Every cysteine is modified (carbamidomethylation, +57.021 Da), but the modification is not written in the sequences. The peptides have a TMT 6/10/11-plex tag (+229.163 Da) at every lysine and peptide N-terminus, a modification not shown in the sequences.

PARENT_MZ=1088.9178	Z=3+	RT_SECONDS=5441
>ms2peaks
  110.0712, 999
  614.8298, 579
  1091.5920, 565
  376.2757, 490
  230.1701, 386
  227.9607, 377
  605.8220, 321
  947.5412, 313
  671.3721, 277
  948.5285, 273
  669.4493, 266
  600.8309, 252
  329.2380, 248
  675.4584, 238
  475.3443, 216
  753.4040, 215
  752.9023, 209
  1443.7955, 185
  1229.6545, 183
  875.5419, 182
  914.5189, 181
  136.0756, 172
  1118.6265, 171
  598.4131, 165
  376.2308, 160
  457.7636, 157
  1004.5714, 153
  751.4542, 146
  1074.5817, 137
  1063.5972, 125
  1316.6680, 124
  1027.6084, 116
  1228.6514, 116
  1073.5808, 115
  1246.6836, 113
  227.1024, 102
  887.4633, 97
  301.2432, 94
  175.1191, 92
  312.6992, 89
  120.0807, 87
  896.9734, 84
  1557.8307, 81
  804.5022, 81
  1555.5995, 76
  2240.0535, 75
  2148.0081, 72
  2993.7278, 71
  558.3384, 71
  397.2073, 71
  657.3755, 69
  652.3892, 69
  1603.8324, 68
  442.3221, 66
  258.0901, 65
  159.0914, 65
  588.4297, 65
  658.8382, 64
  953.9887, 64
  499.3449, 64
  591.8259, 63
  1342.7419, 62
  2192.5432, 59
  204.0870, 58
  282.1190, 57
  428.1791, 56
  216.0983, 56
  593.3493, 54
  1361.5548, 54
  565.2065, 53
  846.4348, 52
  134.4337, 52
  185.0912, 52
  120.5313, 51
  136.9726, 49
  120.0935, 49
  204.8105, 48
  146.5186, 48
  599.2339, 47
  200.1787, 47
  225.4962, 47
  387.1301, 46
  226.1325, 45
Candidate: VIGVAYDGSHIYWTNIQNEAESIVK, almost certain
Mods: only the fixed ones
Precursor mass error: +2.6 ppm
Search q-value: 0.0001
Precursor neutral mass: 3263.732 Da
Order not fixed by the main ion series: Y6-D7, G8-S9, W13-I16, N18-E19
Annotated peaks:
376.2757 → y1
475.3443 → y2
588.4297 → y3
675.4584 → y4
804.5022 → y5
875.5419 → y6
1118.6265 → y8
1246.6836 → y9
329.2380 → b1
442.3221 → b2
499.3449 → b3
598.4131 → b4
669.4493 → b5
947.5412 → b7
1091.5920 → b9
1228.6514 → b10
614.8298 → b10++
671.3721 → b11++
752.9023 → b12++
1229.6545 → y9-NH3
1342.7419 → y10-NH3
1557.8307 → y12-NH3
953.9887 → y14-NH3++
1073.5808 → b9-H2O
605.8220 → b10-H2O++
887.4633 → b14-H2O++
301.2432 → a1
1063.5972 → a9
216.0983 → internal-TN
282.1190 → internal-GSH
110.0712 → imm(H)
136.0756 → imm(Y)
159.0914 → imm(W)
230.1701 → whole tag
753.4040 → b12++ M+1
1074.5817 → b9-H2O M+1

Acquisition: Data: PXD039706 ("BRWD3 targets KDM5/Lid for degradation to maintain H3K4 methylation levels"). Species of origin: Drosophila melanogaster. Sample details: material: embryos; time: 18-24 h after egg laying; extract: anti-HA immunoprecipitation; mixed conditions: BRWD3-HA IP and Oregon-R control IP, 3 replicates each. Protein digestion was performed with trypsin. The mass spectrometer used was Orbitrap Fusion, with HCD as the fragmentation method.